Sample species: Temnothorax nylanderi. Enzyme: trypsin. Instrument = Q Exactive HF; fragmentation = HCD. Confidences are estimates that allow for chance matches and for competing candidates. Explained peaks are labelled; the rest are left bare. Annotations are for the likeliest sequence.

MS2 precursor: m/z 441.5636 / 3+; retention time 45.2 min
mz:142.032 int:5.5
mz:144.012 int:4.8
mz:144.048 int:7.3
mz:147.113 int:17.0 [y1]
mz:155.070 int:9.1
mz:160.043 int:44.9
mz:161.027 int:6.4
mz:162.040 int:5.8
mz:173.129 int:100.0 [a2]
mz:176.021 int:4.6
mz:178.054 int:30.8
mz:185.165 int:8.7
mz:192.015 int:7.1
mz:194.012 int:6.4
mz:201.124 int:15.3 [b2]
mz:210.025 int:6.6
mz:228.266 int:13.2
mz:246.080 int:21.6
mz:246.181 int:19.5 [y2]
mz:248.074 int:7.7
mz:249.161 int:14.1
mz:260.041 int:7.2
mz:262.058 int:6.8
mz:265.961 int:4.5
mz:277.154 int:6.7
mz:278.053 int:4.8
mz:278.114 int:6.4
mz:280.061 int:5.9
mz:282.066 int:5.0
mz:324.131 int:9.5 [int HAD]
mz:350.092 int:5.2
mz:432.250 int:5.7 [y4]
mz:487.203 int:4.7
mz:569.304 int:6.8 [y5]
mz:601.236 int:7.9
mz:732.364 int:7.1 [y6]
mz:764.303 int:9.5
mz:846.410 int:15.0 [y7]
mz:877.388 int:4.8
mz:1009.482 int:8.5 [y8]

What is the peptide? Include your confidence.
{"TVIYNYHADVK": "99%"}